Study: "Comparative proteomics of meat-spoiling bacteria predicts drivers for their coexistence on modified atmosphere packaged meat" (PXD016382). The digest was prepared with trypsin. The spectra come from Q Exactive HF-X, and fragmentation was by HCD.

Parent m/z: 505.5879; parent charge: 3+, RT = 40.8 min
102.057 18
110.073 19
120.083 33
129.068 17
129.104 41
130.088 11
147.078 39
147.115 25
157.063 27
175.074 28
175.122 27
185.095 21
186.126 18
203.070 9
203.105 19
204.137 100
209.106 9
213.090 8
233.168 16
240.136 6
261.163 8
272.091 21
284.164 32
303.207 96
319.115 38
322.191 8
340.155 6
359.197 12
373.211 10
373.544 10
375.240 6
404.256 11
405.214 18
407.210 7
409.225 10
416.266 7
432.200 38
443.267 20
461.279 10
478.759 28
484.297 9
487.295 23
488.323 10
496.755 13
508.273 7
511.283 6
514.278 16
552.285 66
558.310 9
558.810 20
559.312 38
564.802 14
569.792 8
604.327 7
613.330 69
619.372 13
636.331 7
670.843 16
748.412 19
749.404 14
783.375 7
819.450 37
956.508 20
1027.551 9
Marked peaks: {"Imm-E": 102.06, "Imm-H": 110.07, "a2": 147.08, "b2-H2O": 157.06, "b2": 175.07, "y1": 175.12, "b3-H2O": 272.09, "int. PTAH": 407.21, "y11^3": 409.23, "y8^2": 478.76, "y4": 488.32, "y9^2": 514.28, "y10^2": 564.80, "y11-H2O^2": 604.33, "y11^2": 613.33, "y5": 619.37, "y12^2": 670.84, "y6": 748.41, "y7": 819.45, "y8": 956.51, "y9": 1027.55}
Peptide call: SSDPTAHAEMSLIR
P(correct): 0.99
Mass error: +14.8 ppm | Explained intensity: 34% | Cleavages seen: 10 of 13 | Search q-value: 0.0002 | Protein: Nucleoside deaminase (RAK27_11455, A0AAW9JUK0) | Species: Carnobacterium maltaromaticum | Measured neutral mass: 1513.742 Da | Residues the ladder does not order: S11-I13